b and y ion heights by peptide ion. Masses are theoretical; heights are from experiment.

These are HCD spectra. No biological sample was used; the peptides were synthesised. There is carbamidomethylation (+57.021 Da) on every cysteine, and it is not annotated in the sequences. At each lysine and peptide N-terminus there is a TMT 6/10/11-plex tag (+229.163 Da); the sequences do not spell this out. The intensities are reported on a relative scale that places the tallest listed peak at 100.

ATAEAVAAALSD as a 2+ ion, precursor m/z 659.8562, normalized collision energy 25
221.077 44 y2+
334.161 31 y3+
405.198 12 y4+
547.272 6 y6+
602.335 6 b4+
673.372 37 b5+
772.440 50 b6+
843.477 50 b7+
914.514 56 b8+
985.552 100 b9+
1098.636 6 b10+

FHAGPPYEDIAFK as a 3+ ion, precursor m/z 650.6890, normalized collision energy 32
257.652 2 b2++
293.171 2 b3++
321.682 18 b4++
370.208 20 b5++
376.276 20 y1+
418.734 3 b6++
500.266 10 b7++
514.298 11 b2+
523.344 40 y2+
564.787 17 b8++
585.335 10 b3+
594.381 55 y3+
606.329 1 y8++
622.301 100 b9++
642.356 34 b4+
654.855 14 y9++
678.843 13 b10++
707.465 12 y4+
714.361 7 b11++
739.409 3 b5+
822.492 16 y5+
951.535 11 y6+
999.525 1 b7+
1114.598 4 y7+
1128.568 1 b8+
1211.651 9 y8+
1243.594 5 b9+

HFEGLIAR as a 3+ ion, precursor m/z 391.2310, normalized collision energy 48
175.119 91 y1+
184.118 20 b1++
246.156 33 y2+
359.240 17 y3+
367.229 100 b1+
472.324 3 y4+
514.298 5 b2+
529.346 7 y5+
643.340 2 b3+
658.388 1 y6+
700.362 1 b4+

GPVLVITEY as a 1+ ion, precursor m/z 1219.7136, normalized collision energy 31
287.192 8 b1+
384.244 2 b2+
483.313 32 b3+
596.397 91 b4+
695.465 100 b5+
808.549 50 b6+
909.597 19 b7+
1038.640 16 b8+

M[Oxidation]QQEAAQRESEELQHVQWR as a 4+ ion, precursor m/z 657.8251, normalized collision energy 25
363.196 50 y5++
489.257 50 y3+
588.325 100 y4+
622.978 50 y15+++
680.992 100 b15+++
714.015 50 b16+++
725.384 100 y5+
831.883 100 b12++
888.425 50 b13++
952.455 100 b14++

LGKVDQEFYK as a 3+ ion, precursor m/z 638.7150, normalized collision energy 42
343.254 19 b1+
376.276 42 y1+
379.270 13 b3++
400.276 7 b2+
428.805 6 b4++
486.318 100 b5++
539.339 29 y2+
550.347 12 b6++
614.869 30 b7++
686.407 26 y3+
688.403 13 b8++
757.534 3 b3+
769.935 2 b9++
786.445 8 y9++
943.509 18 y5+
971.629 7 b5+
1058.536 7 y6+
1157.604 3 y7+
1228.730 3 b7+

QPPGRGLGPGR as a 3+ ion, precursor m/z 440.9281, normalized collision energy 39
175.119 50 y1+
232.140 5 y2+
329.193 12 y3+
358.229 100 b1+
383.232 19 b5++
386.215 37 y4+
433.751 11 y9++
455.282 8 b2+
482.278 95 y10++
496.796 49 b8++
499.299 8 y5+
556.320 40 y6+
573.833 22 b10++
609.356 9 b4+